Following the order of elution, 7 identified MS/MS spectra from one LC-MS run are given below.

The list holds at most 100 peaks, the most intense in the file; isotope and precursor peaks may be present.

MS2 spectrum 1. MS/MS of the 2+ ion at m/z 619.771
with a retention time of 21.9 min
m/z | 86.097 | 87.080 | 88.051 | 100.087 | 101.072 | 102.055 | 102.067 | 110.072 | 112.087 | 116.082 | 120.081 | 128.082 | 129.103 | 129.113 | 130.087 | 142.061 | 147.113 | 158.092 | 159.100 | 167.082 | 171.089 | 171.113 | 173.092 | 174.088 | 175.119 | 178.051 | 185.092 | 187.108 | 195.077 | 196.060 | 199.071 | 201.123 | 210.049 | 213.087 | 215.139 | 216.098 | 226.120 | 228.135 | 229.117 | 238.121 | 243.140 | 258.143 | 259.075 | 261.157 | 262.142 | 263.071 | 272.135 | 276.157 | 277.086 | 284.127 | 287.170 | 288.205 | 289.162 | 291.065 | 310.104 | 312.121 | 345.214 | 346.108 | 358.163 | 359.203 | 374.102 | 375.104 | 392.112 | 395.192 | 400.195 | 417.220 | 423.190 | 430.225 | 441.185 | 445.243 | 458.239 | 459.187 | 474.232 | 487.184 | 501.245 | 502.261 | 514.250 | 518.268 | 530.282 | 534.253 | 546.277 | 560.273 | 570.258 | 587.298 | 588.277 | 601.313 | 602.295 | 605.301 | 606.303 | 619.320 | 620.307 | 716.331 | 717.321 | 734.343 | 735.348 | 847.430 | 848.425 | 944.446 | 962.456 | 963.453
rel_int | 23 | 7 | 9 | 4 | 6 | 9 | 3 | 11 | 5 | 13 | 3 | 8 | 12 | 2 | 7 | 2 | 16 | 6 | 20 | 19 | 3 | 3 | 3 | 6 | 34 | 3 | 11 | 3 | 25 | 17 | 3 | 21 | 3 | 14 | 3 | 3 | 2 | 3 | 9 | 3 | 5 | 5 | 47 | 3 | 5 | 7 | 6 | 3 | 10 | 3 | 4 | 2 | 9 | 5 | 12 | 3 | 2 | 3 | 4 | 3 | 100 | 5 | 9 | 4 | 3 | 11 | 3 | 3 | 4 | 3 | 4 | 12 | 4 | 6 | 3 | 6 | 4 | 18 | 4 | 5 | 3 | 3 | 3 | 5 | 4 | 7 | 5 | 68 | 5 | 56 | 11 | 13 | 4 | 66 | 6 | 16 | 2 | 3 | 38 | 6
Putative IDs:
  EM(ox)DLESTQNR (confidence 0.99)
Mods: oxidation on M2
Bonds covered: 8 of 9
Organism: Caenorhabditis elegans
Residues whose order the peaks leave open: E1-M2
What each peak is:
86.097 L/I immonium
101.072 Q immonium
102.055 a1
112.087 R-NH3 immonium
129.113 R immonium
158.092 y1-NH3
175.119 y1
201.123 int(DL-CO)
213.087 b2-CH4SO
229.117 int(DL)
259.075 b2-H2O
263.071 int(M(ox)D)
272.135 y2-NH3
277.086 b2
289.162 y2
358.163 int(DLE)
374.102 b3-H2O
375.104 b3-H2O 13C
392.112 b3
400.195 y3-NH3
417.220 y3
487.184 b4-H2O
501.245 y4-NH3
518.268 y4
588.277 y5-NH3
605.301 y5
606.303 y5 13C
716.331 y6-H2O
717.321 y6-NH3
734.343 y6
735.348 y6 13C
847.430 y7
944.446 y8-H2O
962.456 y8
963.453 y8 13C

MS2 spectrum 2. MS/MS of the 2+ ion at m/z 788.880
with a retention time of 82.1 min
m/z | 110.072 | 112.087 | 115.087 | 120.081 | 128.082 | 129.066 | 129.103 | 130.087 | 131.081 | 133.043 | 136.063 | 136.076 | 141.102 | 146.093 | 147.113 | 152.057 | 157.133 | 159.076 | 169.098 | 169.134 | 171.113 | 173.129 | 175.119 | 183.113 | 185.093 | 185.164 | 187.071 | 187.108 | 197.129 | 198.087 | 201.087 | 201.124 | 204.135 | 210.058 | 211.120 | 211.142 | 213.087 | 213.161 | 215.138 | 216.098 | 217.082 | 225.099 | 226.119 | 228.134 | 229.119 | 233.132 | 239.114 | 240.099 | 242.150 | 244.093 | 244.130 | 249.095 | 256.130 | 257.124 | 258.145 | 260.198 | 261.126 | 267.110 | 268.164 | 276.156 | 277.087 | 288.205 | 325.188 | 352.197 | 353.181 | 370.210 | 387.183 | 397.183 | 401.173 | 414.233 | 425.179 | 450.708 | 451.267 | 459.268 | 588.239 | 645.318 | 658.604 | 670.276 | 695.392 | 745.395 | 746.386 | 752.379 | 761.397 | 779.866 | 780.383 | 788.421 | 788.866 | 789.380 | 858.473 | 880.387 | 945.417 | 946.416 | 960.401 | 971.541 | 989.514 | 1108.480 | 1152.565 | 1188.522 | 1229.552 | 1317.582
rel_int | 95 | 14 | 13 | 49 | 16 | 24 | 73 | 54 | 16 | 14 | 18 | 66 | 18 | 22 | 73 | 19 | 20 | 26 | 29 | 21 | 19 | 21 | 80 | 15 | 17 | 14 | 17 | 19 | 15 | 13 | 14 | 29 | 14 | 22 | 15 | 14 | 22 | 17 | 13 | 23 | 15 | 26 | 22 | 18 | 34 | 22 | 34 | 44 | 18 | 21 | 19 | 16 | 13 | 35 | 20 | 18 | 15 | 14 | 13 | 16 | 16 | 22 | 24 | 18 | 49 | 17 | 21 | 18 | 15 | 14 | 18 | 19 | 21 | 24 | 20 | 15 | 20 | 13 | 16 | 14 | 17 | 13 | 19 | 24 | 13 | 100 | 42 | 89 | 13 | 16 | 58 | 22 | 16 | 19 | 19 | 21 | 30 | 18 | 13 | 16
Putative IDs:
  SAEHYTEAALDEIK (confidence 0.99)
Mods: none
Bonds covered: 8 of 13
Organism: Caenorhabditis elegans
Residues whose order the peaks leave open: S1-A2, T6-A9, L10-D11
What each peak is:
110.072 H immonium
129.103 y1-H2O
130.087 y1-NH3
131.081 a2
136.076 Y immonium
147.113 y1
159.076 b2
260.198 y2
397.183 a4
425.179 b4
588.239 b5
645.318 y11++
779.866 precursor-H2O++
960.401 b9
989.514 y9
1152.565 y10
1188.522 b11
1317.582 b12

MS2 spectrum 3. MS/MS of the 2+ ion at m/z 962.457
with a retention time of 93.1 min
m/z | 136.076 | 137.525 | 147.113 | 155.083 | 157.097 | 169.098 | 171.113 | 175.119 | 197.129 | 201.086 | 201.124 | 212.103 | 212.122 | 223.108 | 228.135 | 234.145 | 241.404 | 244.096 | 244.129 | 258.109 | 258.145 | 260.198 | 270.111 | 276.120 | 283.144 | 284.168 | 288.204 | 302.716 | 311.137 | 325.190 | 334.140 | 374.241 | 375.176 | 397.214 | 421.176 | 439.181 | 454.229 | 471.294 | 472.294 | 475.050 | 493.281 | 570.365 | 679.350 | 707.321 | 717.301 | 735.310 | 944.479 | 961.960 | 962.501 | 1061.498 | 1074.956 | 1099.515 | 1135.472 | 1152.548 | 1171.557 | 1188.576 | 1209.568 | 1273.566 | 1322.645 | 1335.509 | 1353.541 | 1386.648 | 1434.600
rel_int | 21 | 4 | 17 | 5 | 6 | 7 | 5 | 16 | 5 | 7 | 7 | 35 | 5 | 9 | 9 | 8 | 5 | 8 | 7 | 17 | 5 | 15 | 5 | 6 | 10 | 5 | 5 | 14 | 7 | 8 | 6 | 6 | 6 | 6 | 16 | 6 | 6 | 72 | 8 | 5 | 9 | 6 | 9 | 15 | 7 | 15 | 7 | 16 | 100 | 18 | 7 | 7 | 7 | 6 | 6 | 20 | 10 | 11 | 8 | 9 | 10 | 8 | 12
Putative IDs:
  STSYVIGNDATTM(ox)IGYSK (confidence 0.90)
Mods: oxidation on M13
Bonds covered: 8 of 17
Organism: Caenorhabditis elegans
Residues whose order the peaks leave open: S1-S3, G7-I14
What each peak is:
136.076 Y immonium
147.113 y1
234.145 y2
258.109 b3-H2O
276.120 b3
397.214 y3
421.176 b4-H2O
439.181 b4
454.229 y4
1152.548 y11-CH4SO
1209.568 y12-CH4SO
1273.566 y12
1386.648 y13
Probable second peptide in the scan: FYGETHPTSDMSVPNLK/2 at m/z 961.95, with y2 260.198, b2 311.137, y3 374.241, y4 471.294, y5 570.365, b6 735.310, b10 1135.472, b12 1353.541

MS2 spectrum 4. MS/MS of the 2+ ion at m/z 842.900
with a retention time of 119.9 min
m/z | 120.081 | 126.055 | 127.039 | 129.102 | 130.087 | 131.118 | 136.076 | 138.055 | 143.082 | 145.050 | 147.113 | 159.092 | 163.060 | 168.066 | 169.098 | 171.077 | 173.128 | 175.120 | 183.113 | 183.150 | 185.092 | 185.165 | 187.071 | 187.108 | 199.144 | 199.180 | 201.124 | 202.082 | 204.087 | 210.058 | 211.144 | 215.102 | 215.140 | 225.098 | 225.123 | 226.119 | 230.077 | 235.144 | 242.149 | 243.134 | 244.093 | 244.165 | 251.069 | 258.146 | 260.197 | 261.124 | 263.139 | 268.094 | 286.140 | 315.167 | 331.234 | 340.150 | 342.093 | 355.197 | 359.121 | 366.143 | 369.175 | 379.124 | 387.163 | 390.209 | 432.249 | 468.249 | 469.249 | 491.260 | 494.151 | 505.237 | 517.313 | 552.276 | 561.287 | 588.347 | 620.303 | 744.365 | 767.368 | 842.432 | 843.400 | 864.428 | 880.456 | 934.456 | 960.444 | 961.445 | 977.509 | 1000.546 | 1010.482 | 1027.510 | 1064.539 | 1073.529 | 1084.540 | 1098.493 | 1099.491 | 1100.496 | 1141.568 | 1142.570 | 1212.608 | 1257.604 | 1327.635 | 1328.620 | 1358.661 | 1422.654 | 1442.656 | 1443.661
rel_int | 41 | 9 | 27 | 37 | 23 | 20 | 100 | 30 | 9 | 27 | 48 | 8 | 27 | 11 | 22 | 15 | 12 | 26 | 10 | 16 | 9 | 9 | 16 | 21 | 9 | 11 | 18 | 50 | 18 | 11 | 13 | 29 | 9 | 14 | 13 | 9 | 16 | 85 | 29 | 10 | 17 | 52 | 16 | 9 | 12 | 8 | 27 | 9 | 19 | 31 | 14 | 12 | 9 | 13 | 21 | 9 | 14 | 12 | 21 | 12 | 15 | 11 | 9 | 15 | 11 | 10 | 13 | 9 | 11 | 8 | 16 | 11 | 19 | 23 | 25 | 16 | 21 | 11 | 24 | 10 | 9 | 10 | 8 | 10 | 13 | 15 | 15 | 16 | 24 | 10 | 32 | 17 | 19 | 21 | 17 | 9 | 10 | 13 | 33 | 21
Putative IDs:
  YVNDESIEM(ox)AWAIK (confidence 0.99)
Mods: oxidation on M9
Bonds covered: 9 of 13
Organism: Caenorhabditis elegans
Residues whose order the peaks leave open: Y1-V2, N3-E5, E8-M9
What each peak is:
129.102 y1-H2O
130.087 y1-NH3
136.076 Y immonium
147.113 y1
159.092 W immonium
235.144 a2
260.197 y2
263.139 b2
331.234 y3
359.121 int(NDE)
517.313 y4
588.347 y5
864.428 y7
977.509 y8
1000.546 y9-CH4SO
1064.539 y9
1358.661 y12-CH4SO
1422.654 y12

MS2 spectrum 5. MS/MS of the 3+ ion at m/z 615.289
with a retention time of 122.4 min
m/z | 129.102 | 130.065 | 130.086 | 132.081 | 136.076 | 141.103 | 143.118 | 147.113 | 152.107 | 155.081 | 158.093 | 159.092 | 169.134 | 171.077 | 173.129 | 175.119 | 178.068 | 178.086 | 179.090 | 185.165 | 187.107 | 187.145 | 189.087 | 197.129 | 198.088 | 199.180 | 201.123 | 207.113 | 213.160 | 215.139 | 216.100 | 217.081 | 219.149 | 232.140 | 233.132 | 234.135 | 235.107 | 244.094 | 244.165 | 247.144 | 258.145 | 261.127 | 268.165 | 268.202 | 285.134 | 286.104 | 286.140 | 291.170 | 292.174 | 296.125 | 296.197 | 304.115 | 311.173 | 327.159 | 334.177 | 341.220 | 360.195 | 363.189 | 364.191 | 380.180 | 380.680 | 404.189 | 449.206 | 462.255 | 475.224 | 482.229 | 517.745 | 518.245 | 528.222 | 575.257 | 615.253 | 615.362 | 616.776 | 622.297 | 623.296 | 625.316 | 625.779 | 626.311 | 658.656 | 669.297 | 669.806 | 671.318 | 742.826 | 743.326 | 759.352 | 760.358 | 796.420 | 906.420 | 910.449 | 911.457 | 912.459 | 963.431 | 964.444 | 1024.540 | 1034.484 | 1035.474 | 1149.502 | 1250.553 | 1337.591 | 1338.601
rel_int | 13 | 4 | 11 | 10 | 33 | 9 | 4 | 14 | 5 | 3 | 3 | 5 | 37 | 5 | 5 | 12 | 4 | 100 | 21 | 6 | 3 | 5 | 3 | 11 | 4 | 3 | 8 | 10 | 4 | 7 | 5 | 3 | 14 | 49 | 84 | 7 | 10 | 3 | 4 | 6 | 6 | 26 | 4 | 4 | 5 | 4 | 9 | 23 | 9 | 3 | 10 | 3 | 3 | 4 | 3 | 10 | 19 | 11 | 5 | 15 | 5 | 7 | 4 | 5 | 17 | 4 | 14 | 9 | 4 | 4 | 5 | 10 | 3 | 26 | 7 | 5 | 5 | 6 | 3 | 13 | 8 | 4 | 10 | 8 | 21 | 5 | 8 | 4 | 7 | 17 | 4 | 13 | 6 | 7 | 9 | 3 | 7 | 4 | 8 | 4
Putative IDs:
  M(ox)IVFSTDAGFHFAGDGR (confidence 0.99)
Mods: oxidation on M1
Bonds covered: 14 of 16
Organism: Caenorhabditis elegans
Residues whose order the peaks leave open: M1-I2, G14-D15
What each peak is:
158.093 y1-NH3
175.119 y1
197.129 b2-CH4SO
232.140 y2
233.132 a2
234.135 a2 13C
244.094 int(DAG)
261.127 b2
286.104 int(STD-H2O)
296.197 b3-CH4SO
304.115 int(STD)
334.177 int(VFS)
360.195 b3
380.180 y7++
380.680 y7++ 13C
404.189 y4
475.224 y5
482.229 y9++
517.745 y10++
518.245 y10++ 13C
575.257 y11++
622.297 y6
623.296 y6 13C
625.779 y12++
669.297 y13++
742.826 y14++
743.326 y14++ 13C
759.352 y7
760.358 y7 13C
906.420 y8
963.431 y9
1034.484 y10
1149.502 y11
1250.553 y12
1337.591 y13
1338.601 y13 13C

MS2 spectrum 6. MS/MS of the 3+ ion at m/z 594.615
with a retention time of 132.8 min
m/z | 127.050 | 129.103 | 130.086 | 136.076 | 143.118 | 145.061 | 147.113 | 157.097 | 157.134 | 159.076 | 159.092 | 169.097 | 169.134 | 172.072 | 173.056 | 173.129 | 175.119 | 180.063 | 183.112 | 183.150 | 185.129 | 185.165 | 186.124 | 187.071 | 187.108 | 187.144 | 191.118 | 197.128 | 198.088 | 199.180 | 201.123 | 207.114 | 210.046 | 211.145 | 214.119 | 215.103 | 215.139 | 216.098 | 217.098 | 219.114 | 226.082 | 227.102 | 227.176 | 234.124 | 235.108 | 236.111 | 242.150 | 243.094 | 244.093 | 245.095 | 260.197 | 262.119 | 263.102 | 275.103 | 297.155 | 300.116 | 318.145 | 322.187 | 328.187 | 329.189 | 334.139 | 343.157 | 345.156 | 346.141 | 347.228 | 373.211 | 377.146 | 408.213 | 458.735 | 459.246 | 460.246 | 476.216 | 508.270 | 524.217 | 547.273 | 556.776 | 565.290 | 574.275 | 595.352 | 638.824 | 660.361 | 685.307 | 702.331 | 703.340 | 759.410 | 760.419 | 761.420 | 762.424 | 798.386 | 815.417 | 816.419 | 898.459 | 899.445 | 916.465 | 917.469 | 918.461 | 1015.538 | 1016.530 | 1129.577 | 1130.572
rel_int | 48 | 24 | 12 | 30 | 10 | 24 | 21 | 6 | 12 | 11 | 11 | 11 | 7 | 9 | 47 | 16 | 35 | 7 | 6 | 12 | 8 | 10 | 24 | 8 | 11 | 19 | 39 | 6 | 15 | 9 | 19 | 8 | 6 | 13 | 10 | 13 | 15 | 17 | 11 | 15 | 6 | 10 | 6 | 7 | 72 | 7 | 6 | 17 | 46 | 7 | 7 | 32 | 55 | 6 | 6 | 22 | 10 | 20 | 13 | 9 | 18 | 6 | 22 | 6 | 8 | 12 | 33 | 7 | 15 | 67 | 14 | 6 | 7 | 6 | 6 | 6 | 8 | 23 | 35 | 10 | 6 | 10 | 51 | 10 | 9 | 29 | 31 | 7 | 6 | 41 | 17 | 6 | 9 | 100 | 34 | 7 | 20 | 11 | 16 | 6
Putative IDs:
  GDAFDFNVTLQDHFR (confidence 0.99)
Mods: none
Bonds covered: 12 of 14
Organism: Caenorhabditis elegans
Residues whose order the peaks leave open: G1-D2, F4-D5
What each peak is:
145.061 a2
173.056 b2
175.119 y1
216.098 a3
226.082 b3-H2O
244.093 b3
245.095 b3 13C
322.187 y2
334.139 int(DAF)
343.157 y5-NH3++
377.146 int(DFN)
408.213 y6++
458.735 y7++
459.246 y3
460.246 y3 13C
476.216 int(DFNV)
508.270 y8++
524.217 int(FDFN)
556.776 y9-NH3++
565.290 y9++
574.275 y4
638.824 y10++
685.307 y5-NH3
702.331 y5
703.340 y5 13C
798.386 y6-NH3
815.417 y6
816.419 y6 13C
898.459 y7-H2O
899.445 y7-NH3
916.465 y7
917.469 y7 13C
1015.538 y8
1129.577 y9
1130.572 y9 13C

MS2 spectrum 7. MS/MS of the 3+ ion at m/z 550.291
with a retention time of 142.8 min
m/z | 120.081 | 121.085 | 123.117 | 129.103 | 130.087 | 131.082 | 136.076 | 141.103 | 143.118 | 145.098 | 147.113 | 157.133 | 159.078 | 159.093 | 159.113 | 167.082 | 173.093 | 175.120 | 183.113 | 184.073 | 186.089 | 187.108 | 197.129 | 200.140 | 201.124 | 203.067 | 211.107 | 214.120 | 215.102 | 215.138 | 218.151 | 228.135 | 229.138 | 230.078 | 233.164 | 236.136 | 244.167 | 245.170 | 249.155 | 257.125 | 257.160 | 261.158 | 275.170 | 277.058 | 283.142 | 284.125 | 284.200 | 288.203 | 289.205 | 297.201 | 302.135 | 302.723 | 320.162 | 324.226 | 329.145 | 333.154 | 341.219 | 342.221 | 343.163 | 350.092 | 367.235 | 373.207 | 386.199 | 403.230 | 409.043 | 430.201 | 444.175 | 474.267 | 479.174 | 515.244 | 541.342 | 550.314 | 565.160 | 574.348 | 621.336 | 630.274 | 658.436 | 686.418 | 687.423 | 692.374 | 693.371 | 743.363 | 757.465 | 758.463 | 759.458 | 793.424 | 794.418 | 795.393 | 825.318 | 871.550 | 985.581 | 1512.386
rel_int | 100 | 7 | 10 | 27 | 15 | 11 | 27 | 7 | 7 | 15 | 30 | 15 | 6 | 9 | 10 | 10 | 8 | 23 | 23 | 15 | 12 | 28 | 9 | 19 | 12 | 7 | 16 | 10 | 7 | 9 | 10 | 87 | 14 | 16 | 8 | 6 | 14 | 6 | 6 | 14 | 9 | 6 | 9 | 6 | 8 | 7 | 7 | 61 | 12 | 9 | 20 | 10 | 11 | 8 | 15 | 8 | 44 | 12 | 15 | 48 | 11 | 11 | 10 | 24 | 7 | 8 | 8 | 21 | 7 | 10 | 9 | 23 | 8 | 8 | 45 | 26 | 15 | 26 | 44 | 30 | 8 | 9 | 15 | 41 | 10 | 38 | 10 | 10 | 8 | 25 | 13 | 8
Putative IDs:
  VSDVNDLLTAFANAAK (confidence 0.99)
Mods: none
Bonds covered: 13 of 15
Organism: Caenorhabditis elegans
Residues whose order the peaks leave open: V1-S2, V4-N5
What each peak is:
120.081 F immonium
121.085 F immonium 13C
129.103 y1-H2O
130.087 y1-NH3
145.098 y3++
147.113 y1
159.113 a2
187.108 b2
200.140 y2-H2O
201.124 y2-NH3
218.151 y2
257.125 int(ANA)
284.125 b3-H2O
302.135 b3
320.162 int(TAF)
329.145 int(DVN)
333.154 int(FAN)
343.163 int(NDL)
386.199 y4-NH3
403.230 y4
444.175 int(DVND)
474.267 y5
515.244 b5
621.336 y6
630.274 b6
692.374 y7
693.371 y7 13C
743.363 b7
793.424 y8

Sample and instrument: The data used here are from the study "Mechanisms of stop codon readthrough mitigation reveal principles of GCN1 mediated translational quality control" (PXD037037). Species listed for the study: Caenorhabditis elegans and Homo sapiens. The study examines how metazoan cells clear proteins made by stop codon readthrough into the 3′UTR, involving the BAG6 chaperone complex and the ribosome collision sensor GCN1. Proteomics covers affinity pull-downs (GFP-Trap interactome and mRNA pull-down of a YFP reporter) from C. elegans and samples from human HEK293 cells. enzyme=trypsin. Run on Q Exactive HF, fragmented with HCD.